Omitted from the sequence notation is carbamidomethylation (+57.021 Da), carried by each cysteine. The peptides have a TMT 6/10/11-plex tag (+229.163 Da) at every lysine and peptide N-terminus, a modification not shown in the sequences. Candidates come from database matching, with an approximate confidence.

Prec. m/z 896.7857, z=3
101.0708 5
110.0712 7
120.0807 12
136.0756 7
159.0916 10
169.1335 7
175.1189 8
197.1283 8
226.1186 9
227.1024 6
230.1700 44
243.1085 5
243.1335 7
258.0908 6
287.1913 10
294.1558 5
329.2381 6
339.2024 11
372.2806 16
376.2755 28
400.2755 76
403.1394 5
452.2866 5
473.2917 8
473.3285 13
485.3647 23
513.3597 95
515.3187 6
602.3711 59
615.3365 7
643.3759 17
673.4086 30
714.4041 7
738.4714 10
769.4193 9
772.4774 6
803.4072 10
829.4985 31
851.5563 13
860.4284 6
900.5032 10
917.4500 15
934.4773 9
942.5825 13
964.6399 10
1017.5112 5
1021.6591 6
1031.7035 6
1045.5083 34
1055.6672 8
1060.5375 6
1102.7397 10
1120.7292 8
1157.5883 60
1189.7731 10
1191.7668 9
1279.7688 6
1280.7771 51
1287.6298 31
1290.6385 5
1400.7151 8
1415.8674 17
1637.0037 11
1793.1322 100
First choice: VWQCGGQLEIMPCSVVGHVFR
Probability correct: 99%
PTMs: only the fixed ones
Mass error: +0.6 ppm
Share of listed intensity explained: 31%
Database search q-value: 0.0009
From protein: Polypeptide N-acetylgalactosaminyltransferase 3 (GALNT3, Q14435)
Measured neutral mass: 2687.335 Da
Peak labels: 175.1189 y1 +R, 615.3365 y5, 714.4041 y6 +V, 900.5032 y8 +SV, 1060.5375 y9 +C, 1157.5883 y10 +P, 329.2381 b1 +V, 515.3187 b2 +W, 643.3759 b3 +Q, 803.4072 b4 +C, 860.4284 b5 +G, 917.4500 b6 +G, 1045.5083 b7 +Q, 1287.6298 b9 +LE, 1400.7151 b10 +I, 934.4773 y17-H2O(2+), 1017.5112 a7, 243.1085 int. GGQ, 294.1558 int. VGH, 403.1394 int. QCGG, 101.0708 immonium Q, 110.0712 immonium H, 120.0807 immonium F, 159.0916 immonium W, 230.1700 cleaved tag

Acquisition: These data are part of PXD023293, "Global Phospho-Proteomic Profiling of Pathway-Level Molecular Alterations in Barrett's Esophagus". In terms of species, the sample is from Homo sapiens. Experimental condition: material: esophageal biopsy; multiplexed: Barrett's esophagus, paired adjacent normal and non-Barrett's control biopsies. Digestion of the proteins employed trypsin. The mass spectrometer used for acquisition was Q Exactive HF-X. The peak lists were processed by MaxQuant, which moves fragments of known charge to their 1+ m/z.